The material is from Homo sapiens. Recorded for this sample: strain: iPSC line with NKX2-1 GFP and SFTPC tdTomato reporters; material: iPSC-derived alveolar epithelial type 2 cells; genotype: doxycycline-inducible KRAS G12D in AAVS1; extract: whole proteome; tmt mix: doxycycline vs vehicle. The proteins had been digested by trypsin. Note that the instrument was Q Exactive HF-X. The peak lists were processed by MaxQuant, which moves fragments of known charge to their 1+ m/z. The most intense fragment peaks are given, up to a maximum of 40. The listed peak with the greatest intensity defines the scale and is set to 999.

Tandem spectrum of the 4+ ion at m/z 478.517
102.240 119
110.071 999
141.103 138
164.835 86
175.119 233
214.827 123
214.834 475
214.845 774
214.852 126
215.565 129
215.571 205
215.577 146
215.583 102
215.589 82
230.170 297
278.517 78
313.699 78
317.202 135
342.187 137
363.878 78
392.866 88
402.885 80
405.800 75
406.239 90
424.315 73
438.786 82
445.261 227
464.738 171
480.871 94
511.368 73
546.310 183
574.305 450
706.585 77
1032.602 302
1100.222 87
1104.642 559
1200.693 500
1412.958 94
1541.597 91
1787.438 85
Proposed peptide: (tmt)-SQEHPASQTSK(tmt)PR [firm]
Elemental formula: C75[13C]8H137N23[15N]2O26; Theoretical neutral mass: 1910.0376 Da; Intensity explained: 41%; Bond coverage: 6 of 12; From protein: GATOR1 complex protein NPRL3 (NPRL3, Q12980); Location: 31-43; Species: Homo sapiens; Order taken from the database: P5-A6, S7-P12
Labelled peaks:
  110.07 immonium H
  175.12 y1
  230.17 tag ion
  317.20 b1
  445.26 b2
  546.31 a3
  574.31 b3
  1032.60 y7
  1200.69 y9